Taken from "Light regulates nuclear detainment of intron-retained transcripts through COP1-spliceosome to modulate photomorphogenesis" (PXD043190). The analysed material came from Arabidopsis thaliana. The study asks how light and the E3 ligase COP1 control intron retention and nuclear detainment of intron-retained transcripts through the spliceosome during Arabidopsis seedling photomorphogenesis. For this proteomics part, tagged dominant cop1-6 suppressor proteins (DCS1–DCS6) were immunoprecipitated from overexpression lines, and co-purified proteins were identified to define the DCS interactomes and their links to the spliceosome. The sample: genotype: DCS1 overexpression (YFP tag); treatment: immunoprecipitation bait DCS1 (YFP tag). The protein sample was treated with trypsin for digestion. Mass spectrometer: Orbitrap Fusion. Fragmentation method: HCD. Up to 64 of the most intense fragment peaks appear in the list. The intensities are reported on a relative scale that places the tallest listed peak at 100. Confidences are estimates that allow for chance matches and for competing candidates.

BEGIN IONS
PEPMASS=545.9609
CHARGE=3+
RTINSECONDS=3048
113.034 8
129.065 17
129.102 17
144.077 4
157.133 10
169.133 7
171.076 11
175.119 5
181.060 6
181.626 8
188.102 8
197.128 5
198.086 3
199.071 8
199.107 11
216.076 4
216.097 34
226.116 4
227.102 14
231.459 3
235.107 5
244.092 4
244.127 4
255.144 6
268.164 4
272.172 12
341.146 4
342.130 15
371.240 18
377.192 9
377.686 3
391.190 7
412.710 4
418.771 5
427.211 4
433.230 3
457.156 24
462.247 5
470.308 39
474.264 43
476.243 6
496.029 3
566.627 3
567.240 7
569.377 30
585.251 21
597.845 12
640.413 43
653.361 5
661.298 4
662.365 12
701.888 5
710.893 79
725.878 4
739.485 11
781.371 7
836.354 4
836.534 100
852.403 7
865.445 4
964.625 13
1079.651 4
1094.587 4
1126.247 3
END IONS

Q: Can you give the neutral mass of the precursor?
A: The calculation (m/z − 1.00728) × 3 returns 1634.861 Da.

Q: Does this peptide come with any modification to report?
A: No, nothing to report.

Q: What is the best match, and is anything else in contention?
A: TNPEDDKPVAVVVPR (prob. 99%)

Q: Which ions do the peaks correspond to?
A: PV-CO internal 169.13; y(1) 175.12; a(2) 188.10; PV internal 197.13; b(2)-H2O 198.09; b(2)-NH3 199.07; PE-CO internal 199.11; b(2) 216.10; PE internal 227.10; DK internal 244.13; y(2)-NH3 255.14; PVA internal 268.16; y(2) 272.17; NPE internal 341.15; PED internal 342.13; y(3) 371.24; y(8)²⁺ 418.77; PEDD internal 457.16; y(4) 470.31; y(13)³⁺ 474.26; y(5) 569.38; PEDDK internal 585.25; y(11)²⁺ 597.85; y(6) 640.41; y(12)-H2O²⁺ 653.36; y(12)²⁺ 662.37; y(13)-H2O²⁺ 701.89; y(13)²⁺ 710.89; y(7) 739.49; y(8) 836.53; y(9) 964.63; y(10) 1079.65